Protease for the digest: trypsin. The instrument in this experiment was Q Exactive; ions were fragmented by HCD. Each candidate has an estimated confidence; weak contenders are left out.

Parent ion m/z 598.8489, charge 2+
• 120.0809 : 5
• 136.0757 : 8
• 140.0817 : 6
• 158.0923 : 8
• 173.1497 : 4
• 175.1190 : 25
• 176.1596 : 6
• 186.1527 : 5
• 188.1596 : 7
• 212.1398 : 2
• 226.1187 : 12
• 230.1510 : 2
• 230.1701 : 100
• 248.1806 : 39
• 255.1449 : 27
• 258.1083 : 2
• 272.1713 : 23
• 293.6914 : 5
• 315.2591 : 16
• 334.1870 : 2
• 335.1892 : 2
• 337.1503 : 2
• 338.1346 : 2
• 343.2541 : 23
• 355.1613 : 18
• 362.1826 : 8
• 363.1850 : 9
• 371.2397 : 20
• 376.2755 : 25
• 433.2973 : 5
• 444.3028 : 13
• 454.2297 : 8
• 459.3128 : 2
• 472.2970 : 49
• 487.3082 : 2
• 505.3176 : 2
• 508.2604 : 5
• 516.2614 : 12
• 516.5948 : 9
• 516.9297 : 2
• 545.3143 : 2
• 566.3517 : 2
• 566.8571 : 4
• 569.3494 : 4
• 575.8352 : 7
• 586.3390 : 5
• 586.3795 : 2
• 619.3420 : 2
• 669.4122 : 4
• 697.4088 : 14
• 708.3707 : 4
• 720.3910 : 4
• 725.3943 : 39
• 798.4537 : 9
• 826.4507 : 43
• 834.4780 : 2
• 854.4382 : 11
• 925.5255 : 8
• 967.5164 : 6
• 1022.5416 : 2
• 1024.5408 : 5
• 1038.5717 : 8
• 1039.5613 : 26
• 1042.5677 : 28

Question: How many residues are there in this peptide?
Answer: Peptide length = 8 residues.

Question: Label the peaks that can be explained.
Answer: 175.1190 is y1 +R, 272.1713 is y2 +P, 371.2397 is y3 +V, 725.3943 is y6 +PQE, 854.4382 is y7 +E, 343.2541 is b1 +[TMT6plex]-L, 472.2970 is b2 +E, 569.3494 is b3 +P, 697.4088 is b4 +Q, 826.4507 is b5 +E, 925.5255 is b6 +V, 158.0923 is y1-NH3, 255.1449 is y2-NH3, 708.3707 is y6-NH3, 315.2591 is a1, 444.3028 is a2, 669.4122 is a4, 798.4537 is a5, 226.1187 is internal-PQ, 258.1083 is internal-QE, 337.1503 is internal-EPQ-H2O, 355.1613 is internal-EPQ, 454.2297 is internal-PQEV, 230.1701 is intact tag

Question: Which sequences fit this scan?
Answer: [TMT6plex]-LEPQEVPR (prob. 0.90)

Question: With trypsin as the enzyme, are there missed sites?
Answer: No missed sites.